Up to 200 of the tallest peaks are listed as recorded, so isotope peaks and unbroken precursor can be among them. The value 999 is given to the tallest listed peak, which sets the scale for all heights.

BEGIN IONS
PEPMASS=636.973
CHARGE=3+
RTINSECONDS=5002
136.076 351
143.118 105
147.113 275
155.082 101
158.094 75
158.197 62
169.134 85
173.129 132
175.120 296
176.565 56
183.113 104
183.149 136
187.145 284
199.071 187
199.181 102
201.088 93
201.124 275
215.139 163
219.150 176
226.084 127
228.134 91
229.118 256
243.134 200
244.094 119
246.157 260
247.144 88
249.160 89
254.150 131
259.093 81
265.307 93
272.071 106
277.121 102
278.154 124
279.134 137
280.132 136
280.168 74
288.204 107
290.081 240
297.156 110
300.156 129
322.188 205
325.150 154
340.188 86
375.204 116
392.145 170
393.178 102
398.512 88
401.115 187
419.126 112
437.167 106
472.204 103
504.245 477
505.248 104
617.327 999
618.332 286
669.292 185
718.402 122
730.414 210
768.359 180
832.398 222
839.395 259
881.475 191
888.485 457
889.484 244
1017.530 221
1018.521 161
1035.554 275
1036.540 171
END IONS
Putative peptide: ENVEC(+57.02)EIFGTLLEEAR (high, 99%)
Modified residues: carbamidomethylation on C5
Explained intensity: 38%
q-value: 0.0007
Measured neutral mass: 1907.897 Da
Residues the ladder does not order: E1-N2, V3-E4, C5-I7, G9-T10
Peak annotations: 158.094 (y1-NH3); 175.120 (y1); 226.084 (b2-H2O); 244.094 (b2); 246.157 (y2); 325.150 (b3-H2O); 375.204 (y3); 401.115 (EC(+57.02)E-H2O internal); 419.126 (EC(+57.02)E internal); 472.204 (b4); 504.245 (y4); 505.248 (y4 isotope); 617.327 (y5); 618.332 (y5 isotope); 730.414 (y6); 888.485 (y8); 889.484 (y8 isotope); 1035.554 (y9)

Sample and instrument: Cleavage enzyme: trypsin. The fragmentation method was HCD.